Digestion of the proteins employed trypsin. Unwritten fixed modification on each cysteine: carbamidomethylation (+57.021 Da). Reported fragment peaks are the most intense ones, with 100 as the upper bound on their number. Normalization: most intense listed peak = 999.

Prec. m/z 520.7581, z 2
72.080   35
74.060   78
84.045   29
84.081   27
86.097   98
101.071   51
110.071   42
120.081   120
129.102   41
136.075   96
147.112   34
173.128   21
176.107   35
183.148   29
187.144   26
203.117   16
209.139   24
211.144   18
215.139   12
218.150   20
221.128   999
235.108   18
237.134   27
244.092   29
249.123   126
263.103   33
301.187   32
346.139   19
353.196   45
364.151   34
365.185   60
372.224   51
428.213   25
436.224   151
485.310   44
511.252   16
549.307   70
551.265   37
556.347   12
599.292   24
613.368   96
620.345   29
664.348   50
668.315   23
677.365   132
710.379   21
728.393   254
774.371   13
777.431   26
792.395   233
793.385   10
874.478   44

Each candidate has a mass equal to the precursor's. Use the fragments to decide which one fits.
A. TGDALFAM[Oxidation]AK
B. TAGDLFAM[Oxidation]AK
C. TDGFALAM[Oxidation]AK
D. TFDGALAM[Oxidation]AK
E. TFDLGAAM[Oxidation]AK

D = TFDGALAM[Oxidation]AK. For the b and y ions, the match counts are 4 for A, 4 for B, 6 for C, 10 for D and 8 for E.

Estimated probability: 99%
Marked peaks: 221.128 = a2, 728.393 = y8-CH4SO, 792.395 = y8, 436.224 = y4, 677.365 = y7, 249.123 = b2, 120.081 = Imm-F, 86.097 = Imm-L/I, 613.368 = y7-CH4SO, 74.060 = a1, 549.307 = y5, 365.185 = y3, 372.224 = y4-CH4SO, 485.310 = y5-CH4SO, 129.102 = y1-H2O, 147.112 = y1, 364.151 = b3, 263.103 = int(FD), 301.187 = y3-CH4SO, 244.092 = int(DGA), 620.345 = y6, 84.081 = Imm-K-NH3, 218.150 = y2, 346.139 = b3-H2O, 235.108 = int(FD-CO), 556.347 = y6-CH4SO